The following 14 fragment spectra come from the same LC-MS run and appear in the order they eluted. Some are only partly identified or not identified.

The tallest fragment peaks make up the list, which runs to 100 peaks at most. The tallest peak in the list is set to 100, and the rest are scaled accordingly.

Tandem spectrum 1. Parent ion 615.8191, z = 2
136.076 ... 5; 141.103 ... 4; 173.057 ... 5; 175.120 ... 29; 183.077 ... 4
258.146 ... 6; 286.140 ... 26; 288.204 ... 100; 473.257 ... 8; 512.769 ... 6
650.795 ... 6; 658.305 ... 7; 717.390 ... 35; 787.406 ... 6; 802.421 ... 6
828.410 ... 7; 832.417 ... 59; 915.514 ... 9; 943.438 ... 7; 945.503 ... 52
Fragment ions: 173.057 (b2), 175.120 (y1), 258.146 (a3), 286.140 (b3), 288.204 (y2), 473.257 (y7²⁺), 717.390 (y5), 828.410 (b7), 832.417 (y6), 943.438 (b8), 945.503 (y7)
Plausible peptides: {"DGIIDK(cam)EDLR": "35%", "DGIIDKE(cam)DLR": "30%", "DGIIDKED(cam)LR": "5%", "anything else": "30%"}

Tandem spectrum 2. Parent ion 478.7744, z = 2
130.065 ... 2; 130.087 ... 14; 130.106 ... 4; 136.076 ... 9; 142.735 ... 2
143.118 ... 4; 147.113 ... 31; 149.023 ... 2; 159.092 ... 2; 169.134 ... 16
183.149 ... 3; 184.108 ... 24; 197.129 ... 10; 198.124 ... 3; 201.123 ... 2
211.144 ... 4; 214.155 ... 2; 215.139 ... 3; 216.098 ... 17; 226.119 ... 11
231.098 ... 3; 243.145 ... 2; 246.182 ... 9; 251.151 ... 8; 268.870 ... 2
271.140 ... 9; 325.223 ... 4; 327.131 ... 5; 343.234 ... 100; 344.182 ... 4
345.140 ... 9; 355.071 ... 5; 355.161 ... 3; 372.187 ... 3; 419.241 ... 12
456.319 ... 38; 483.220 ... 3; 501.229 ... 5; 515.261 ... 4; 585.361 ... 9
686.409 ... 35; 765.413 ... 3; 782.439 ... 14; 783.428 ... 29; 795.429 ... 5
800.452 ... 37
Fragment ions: 130.087 (y1-NH3), 147.113 (y1), 169.134 (internal PV-CO), 183.149 (internal LP-CO), 197.129 (internal PV), 211.144 (internal LP), 216.098 (internal NT), 231.098 (internal TE), 243.145 (a2), 246.182 (y2), 271.140 (b2), 325.223 (y3-H2O), 327.131 (internal NTE-H2O), 343.234 (y3), 344.182 (internal TEL), 345.140 (internal NTE), 355.161 (b3-NH3), 372.187 (b3), 456.319 (y4), 483.220 (b4-H2O), 501.229 (b4), 585.361 (y5), 686.409 (y6), 782.439 (y7-H2O), 783.428 (y7-NH3), 800.452 (y7)
Plausible peptides: {"(cam)-VNTELPVK": "90%"}

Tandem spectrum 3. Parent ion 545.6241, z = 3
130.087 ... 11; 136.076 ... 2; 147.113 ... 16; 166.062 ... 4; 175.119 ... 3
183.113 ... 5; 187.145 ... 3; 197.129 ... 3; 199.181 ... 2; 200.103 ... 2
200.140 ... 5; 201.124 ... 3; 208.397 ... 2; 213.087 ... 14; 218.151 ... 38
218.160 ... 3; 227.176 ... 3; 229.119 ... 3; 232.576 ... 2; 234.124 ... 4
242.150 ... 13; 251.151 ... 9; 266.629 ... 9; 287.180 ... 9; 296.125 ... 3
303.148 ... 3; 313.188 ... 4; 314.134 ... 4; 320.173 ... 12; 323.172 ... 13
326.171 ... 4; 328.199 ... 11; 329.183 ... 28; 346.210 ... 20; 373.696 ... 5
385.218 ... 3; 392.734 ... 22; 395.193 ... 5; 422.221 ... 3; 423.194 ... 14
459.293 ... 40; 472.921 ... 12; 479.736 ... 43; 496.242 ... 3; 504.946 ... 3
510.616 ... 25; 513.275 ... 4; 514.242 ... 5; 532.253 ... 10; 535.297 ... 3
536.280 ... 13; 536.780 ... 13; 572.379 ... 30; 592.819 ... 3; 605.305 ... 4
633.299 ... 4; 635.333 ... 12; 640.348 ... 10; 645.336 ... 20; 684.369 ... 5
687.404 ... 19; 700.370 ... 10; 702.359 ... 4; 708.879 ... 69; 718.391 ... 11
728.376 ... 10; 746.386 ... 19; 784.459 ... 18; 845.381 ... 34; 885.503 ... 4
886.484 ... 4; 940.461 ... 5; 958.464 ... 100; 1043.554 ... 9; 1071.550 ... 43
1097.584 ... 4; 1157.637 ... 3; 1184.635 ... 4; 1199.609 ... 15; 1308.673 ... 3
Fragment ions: 130.087 (y1-NH3), 147.113 (y1), 200.140 (y2-H2O), 201.124 (y2-NH3), 218.151 (y2), 251.151 (b2), 296.125 (internal PDT-H2O), 313.188 (internal LQA), 314.134 (internal PDT), 326.171 (internal PDI), 328.199 (y3-H2O), 329.183 (y3-NH3), 346.210 (y3), 392.734 (y7²⁺), 459.293 (y4), 532.253 (b9²⁺), 572.379 (y5), 635.333 (b5), 645.336 (b11²⁺), 687.404 (y6), 784.459 (y7), 885.503 (y8), 1097.584 (y10)
Plausible peptides: {"IHVM(cam)PDTPDILQAK": "60%", "(cam)-IHVMPDTPDILQAK": "10%", "anything else": "30%"}

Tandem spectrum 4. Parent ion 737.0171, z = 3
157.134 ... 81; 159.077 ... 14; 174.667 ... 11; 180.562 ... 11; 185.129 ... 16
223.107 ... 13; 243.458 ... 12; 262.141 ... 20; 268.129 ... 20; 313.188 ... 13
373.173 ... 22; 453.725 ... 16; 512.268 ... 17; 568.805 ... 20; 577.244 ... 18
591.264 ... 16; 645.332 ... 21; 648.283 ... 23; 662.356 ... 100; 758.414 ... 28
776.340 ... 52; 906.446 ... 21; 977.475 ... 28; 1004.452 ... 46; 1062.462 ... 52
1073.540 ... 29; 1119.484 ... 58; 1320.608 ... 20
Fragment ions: 157.134 (a2), 185.129 (b2), 262.141 (y2), 313.188 (b3), 373.173 (y3-H2O), 453.725 (b8²⁺), 577.244 (y4), 648.283 (y5), 776.340 (y6), 906.446 (b8), 977.475 (b9), 1004.452 (y8), 1073.540 (b10-NH3), 1119.484 (y9), 1320.608 (b12)
Plausible peptides: {"ALQEAHQQALDDLQAE(cam)EDK": "60%", "ALQEAHQQALDDLQAEE(cam)DK": "10%", "anything else": "30%"}

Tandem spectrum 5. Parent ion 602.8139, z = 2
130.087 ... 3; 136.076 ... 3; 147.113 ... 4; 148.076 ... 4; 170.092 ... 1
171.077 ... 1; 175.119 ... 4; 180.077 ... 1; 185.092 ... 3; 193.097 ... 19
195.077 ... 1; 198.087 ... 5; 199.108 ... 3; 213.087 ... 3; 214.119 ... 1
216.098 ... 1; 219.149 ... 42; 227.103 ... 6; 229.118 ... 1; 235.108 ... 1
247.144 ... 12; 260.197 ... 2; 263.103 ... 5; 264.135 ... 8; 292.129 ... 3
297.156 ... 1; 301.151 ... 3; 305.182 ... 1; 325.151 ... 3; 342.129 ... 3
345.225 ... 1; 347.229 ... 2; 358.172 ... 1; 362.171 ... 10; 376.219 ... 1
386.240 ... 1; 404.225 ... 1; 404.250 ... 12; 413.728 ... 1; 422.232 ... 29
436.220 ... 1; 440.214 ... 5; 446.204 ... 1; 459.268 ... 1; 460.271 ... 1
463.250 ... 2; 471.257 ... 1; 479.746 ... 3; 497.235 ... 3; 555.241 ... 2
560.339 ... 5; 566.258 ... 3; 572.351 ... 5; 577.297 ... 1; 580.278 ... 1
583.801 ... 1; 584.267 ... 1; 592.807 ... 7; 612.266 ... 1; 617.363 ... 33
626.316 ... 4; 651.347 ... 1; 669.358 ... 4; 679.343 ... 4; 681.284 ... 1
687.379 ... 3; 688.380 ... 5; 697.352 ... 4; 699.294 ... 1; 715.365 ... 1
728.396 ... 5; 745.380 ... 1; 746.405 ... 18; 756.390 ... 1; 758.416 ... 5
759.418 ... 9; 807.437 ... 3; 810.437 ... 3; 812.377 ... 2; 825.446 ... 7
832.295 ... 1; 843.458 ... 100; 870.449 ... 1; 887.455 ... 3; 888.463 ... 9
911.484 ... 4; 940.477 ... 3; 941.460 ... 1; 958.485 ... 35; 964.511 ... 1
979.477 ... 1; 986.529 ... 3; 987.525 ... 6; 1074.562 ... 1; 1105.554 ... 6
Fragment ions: 130.087 (y1-NH3), 147.113 (y1), 185.092 (internal DP-CO), 199.108 (internal PE-CO), 213.087 (internal DP), 214.119 (internal GK(fo)), 219.149 (a2), 227.103 (internal PE), 235.108 (internal FD-CO), 247.144 (b2), 260.197 (y2), 263.103 (internal FD), 301.151 (internal K(fo)GS), 342.129 (internal DPE), 347.229 (y3), 358.172 (internal GK(fo)GS), 362.171 (b3), 386.240 (y4-H2O), 404.250 (y4), 422.232 (y8²⁺), 440.214 (internal PEGK(fo)), 479.746 (y9²⁺), 497.235 (internal PEGK(fo)G), 560.339 (y5), 584.267 (internal PEGK(fo)GS), 617.363 (y6), 728.396 (y7-H2O), 746.405 (y7), 825.446 (y8-H2O), 843.458 (y8), 940.477 (y9-H2O), 941.460 (y9-NH3), 958.485 (y9), 1105.554 (y10)
Plausible peptides: {"VFDPEGK(fo)GSLK": "90%"}

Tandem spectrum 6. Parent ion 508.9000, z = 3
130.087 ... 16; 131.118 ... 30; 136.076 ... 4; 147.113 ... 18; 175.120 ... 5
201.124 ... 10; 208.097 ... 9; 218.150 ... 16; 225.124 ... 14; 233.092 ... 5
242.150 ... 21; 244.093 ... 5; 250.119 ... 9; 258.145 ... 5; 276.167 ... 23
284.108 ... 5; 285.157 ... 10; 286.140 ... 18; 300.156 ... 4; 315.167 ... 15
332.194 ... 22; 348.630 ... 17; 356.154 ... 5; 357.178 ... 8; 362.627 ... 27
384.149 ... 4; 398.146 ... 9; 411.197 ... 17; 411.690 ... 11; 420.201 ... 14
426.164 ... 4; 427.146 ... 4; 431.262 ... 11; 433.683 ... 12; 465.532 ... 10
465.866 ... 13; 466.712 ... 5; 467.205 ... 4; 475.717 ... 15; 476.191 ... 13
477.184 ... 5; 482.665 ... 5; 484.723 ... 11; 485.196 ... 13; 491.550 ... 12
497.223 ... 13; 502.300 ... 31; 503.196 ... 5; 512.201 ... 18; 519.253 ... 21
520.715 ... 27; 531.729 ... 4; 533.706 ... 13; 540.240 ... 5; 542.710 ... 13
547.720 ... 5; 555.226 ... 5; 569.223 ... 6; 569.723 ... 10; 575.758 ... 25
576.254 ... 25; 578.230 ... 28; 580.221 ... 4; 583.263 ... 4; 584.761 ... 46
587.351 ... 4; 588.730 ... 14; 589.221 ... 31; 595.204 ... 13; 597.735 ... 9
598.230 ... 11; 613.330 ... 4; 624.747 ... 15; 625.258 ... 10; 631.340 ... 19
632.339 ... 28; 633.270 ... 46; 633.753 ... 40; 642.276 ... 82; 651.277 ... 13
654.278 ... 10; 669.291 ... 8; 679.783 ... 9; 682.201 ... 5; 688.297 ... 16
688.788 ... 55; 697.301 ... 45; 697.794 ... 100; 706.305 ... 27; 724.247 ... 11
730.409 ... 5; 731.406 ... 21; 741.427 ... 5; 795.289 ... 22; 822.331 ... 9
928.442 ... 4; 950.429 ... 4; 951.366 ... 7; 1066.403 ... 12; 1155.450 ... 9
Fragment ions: 130.087 (y1-NH3), 147.113 (y1), 201.124 (y2-NH3), 218.150 (y2), 225.124 (b2-NH3), 242.150 (b2), 244.093 (internal QD), 285.157 (internal AVN), 300.156 (internal EAV), 315.167 (y3-NH3), 332.194 (y3), 357.178 (b3), 431.262 (y4), 502.300 (y5), 540.240 (y10-H2O²⁺), 575.758 (y11-H2O²⁺), 576.254 (y11-NH3²⁺), 584.761 (y11²⁺), 595.204 (b5), 613.330 (y6-H2O), 631.340 (y6), 633.270 (y12-H2O²⁺), 642.276 (y12²⁺), 697.301 (y13-H2O²⁺), 697.794 (y13-NH3²⁺), 706.305 (y13²⁺), 724.247 (b6), 730.409 (y7), 795.289 (b7)
Plausible peptides: {"LQDAEEAVEAVNAK, carrying a calcium ion in place of two protons (+37.947 Da) at an undetermined site": "90%"}

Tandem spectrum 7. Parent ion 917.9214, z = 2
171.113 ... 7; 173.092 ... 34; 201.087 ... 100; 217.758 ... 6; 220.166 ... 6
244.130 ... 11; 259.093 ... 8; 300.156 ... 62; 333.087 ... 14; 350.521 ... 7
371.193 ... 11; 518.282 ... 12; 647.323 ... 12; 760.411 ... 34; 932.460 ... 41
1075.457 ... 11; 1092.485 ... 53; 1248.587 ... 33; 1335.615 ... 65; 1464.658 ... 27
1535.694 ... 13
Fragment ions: 171.113 (internal VA), 173.092 (a2), 201.087 (b2), 244.130 (internal SK(fo)), 259.093 (internal EE), 300.156 (b3), 333.087 (internal C(cam)GD), 371.193 (b4), 518.282 (y4), 647.323 (y5), 760.411 (y6), 932.460 (y8), 1092.485 (y9), 1248.587 (y10), 1335.615 (y11), 1464.658 (y12), 1535.694 (y13)
Plausible peptides: {"AEVAESK(fo)C(cam)GDLEEELK": "90%"}

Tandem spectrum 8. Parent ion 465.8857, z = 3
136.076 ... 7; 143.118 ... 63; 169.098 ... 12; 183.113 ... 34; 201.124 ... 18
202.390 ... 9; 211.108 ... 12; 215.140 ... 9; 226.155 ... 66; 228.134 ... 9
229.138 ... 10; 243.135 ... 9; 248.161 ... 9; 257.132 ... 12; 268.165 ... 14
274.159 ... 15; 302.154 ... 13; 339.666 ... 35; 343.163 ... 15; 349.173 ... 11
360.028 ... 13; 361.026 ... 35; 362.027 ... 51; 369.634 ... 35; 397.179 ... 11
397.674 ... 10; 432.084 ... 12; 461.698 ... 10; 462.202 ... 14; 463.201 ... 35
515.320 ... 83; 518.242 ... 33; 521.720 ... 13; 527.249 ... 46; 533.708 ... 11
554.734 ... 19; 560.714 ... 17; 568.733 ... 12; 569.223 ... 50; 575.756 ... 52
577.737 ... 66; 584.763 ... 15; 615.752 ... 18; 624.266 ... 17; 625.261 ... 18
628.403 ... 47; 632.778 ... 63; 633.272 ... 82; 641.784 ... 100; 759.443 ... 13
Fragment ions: no ion series assigned
Plausible peptides: no confident match

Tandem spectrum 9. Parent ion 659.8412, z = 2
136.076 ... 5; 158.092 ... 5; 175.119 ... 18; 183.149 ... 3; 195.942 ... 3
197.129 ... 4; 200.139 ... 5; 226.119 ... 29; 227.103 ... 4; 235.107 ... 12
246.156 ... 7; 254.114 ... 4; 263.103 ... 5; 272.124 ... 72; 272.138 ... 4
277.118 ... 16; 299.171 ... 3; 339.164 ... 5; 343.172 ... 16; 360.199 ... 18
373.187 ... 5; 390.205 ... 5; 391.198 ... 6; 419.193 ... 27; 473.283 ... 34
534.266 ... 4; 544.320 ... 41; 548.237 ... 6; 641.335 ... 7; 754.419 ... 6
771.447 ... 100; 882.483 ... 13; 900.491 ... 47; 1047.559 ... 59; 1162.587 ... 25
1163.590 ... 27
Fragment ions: 158.092 (y1-NH3), 175.119 (y1), 235.107 (internal DF-CO), 246.156 (y2), 254.114 (b2-H2O), 263.103 (internal DF), 272.124 (b2), 277.118 (internal FE), 299.171 (internal LNA), 343.172 (y3-NH3), 360.199 (y3), 390.205 (internal FEL), 391.198 (a3), 419.193 (b3), 473.283 (y4), 544.320 (y5), 548.237 (b4), 641.335 (y6-NH3), 754.419 (y7-NH3), 771.447 (y7), 882.483 (y8-H2O), 900.491 (y8), 1047.559 (y9), 1162.587 (y10), 1163.590 (y10 isotope)
Plausible peptides: {"K(fo)DFELNALNAR": "70%", "(fo)-KDFELNALNAR": "20%"}

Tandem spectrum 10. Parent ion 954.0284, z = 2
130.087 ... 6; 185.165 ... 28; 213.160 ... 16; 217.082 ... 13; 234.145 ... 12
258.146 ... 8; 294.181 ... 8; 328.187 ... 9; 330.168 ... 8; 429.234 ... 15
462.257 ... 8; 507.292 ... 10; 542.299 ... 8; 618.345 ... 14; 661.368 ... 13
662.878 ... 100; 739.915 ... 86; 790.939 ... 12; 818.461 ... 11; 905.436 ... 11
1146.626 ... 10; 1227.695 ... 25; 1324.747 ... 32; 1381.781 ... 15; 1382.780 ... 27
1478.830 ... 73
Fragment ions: 130.087 (y1-NH3), 185.165 (a2), 213.160 (b2), 217.082 (internal DT), 234.145 (y2), 294.181 (internal PPV), 328.187 (b3), 330.168 (internal LDT), 429.234 (b4), 462.257 (y4), 507.292 (internal PPVNV), 618.345 (y5), 662.878 (y12²⁺), 739.915 (y14²⁺), 818.461 (y7), 1227.695 (y11), 1324.747 (y12), 1381.781 (y13), 1478.830 (y14)
Plausible peptides: {"VLDTPGPPVNVTVK(fo)EVSK": "90%"}

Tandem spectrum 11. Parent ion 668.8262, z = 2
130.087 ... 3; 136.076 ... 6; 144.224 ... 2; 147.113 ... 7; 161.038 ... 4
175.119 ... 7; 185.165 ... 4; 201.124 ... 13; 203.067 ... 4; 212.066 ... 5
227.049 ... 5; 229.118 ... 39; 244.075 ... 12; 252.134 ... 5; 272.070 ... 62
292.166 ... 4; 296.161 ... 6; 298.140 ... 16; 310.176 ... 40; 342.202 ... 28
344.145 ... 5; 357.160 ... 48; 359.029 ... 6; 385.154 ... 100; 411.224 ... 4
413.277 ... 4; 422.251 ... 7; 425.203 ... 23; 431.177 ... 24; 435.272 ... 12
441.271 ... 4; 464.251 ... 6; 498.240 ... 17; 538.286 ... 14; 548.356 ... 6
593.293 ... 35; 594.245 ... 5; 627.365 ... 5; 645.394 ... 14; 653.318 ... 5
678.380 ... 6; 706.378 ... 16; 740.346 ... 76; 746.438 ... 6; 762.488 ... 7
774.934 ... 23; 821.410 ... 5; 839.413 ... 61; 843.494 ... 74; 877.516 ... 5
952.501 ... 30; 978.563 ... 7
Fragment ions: 130.087 (y1-NH3), 136.076 (imm Y), 147.113 (y1), 201.124 (internal DI-CO), 203.067 (internal SD), 229.118 (internal DI), 244.075 (a2), 272.070 (b2), 292.166 (y2-H2O), 310.176 (y2), 344.145 (internal DID), 357.160 (a3), 385.154 (b3), 413.277 (internal ILVS), 425.203 (y3), 431.177 (internal SDID), 498.240 (b4), 538.286 (y4), 653.318 (y5), 740.346 (y6), 821.410 (y7-H2O), 839.413 (y7), 952.501 (y8)
Plausible peptides: {"C(cam)Q(-nh3)ILVSDIDYK": "75%", "anything else": "25%"}

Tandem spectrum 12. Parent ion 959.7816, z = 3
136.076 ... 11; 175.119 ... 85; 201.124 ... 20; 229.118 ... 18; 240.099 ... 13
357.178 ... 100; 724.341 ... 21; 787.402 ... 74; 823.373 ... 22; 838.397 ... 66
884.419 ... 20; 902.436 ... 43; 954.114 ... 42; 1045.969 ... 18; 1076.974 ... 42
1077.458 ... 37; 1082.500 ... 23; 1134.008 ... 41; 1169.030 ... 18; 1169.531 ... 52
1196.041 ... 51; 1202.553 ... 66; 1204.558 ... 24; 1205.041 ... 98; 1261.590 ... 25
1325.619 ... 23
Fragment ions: 136.076 (imm Y), 175.119 (y1), 201.124 (a2), 229.118 (b2), 357.178 (b3), 787.402 (y7), 884.419 (y8-H2O), 902.436 (y8), 954.114 (parent-NH3³⁺), 1045.969 (b18²⁺), 1076.974 (y18²⁺), 1169.030 (y20²⁺), 1196.041 (y21-NH3²⁺), 1202.553 (y10), 1204.558 (y21²⁺)
Plausible peptides: {"VEQIAAIAQELNELDYHDAVNVNDR with a calcium ion in place of two protons (+37.947 Da); the site is not settled": "40%", "anything else": "60%"}

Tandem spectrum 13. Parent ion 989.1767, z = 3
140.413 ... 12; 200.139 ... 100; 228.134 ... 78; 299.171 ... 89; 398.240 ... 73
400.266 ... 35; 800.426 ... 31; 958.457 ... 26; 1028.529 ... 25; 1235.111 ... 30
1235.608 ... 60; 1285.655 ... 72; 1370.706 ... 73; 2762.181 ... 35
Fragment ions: 200.139 (a2), 228.134 (b2), 299.171 (b3), 398.240 (b4), 400.266 (y3), 800.426 (y7), 958.457 (y16²⁺), 1028.529 (y9), 1235.111 (y21²⁺), 1235.608 (y21²⁺ isotope)
Plausible peptides: {"(cam)-AVAVVAQQLLSQGEHYWEVEVGDKPR": "35%", "anything else": "65%"}

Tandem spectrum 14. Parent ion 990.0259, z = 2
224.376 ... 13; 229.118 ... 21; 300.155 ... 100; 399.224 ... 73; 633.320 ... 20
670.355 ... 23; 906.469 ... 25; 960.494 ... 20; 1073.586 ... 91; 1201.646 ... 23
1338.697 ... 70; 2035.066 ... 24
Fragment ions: 229.118 (b2), 300.155 (b3), 399.224 (b4), 633.320 (y5), 906.469 (b8), 960.494 (y8), 1073.586 (y9), 1201.646 (y10), 1338.697 (y11)
Plausible peptides: {"(fo)-TVAVLEHQLVEVEETVR": "80%", "T(fo)VAVLEHQLVEVEETVR": "5%"}

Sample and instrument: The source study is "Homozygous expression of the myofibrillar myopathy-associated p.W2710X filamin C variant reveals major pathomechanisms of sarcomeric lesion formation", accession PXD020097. The sample derives from Mus musculus. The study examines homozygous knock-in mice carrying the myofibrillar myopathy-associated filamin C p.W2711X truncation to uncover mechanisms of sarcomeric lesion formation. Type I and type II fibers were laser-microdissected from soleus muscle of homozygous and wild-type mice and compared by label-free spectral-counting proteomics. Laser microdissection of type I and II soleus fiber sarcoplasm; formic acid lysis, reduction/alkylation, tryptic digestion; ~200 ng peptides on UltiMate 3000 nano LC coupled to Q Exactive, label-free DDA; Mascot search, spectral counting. The sample: material: soleus muscle fiber sarcoplasm, laser-microdissected; extract: tryptic digest. The proteins were cleaved with trypsin. Data acquired on Q Exactive.